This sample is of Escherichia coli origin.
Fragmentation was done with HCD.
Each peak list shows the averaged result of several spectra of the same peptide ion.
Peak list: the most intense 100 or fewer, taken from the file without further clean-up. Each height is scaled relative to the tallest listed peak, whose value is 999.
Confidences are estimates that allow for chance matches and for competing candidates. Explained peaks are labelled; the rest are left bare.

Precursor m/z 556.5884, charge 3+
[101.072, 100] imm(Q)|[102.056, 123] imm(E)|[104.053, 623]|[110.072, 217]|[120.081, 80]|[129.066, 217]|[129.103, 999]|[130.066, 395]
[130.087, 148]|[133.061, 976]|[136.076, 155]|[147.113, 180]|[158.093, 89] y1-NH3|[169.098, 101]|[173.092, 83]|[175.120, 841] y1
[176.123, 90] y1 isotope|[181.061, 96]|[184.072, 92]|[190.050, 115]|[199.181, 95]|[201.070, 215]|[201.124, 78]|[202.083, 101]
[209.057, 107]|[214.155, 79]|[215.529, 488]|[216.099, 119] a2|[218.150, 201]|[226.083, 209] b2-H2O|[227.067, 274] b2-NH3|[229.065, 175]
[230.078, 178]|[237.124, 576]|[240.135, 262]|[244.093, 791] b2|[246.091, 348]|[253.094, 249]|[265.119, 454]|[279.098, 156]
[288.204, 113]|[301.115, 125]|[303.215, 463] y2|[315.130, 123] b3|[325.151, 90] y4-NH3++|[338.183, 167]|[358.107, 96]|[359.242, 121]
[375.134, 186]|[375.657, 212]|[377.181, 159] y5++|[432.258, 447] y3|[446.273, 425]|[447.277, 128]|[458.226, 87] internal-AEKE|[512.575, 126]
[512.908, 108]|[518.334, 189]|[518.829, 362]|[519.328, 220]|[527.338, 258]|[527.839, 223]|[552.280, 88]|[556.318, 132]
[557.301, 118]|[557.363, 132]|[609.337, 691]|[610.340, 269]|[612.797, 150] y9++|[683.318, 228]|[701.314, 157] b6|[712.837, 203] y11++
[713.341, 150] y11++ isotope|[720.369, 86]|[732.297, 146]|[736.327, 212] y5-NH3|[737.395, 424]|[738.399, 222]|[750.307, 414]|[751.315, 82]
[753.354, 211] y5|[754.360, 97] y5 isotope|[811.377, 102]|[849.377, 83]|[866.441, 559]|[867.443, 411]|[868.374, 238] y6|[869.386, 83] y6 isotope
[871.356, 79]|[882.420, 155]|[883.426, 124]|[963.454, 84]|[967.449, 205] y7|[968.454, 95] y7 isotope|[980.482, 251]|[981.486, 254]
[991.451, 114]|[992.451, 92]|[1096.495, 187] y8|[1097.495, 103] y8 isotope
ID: DQAEKEVDSW(triox)EKR (0.99)
Modified residues: trioxidation on W10; Molecular formula: C68H106N20O29; Backbone bonds with an ion: 10 of 12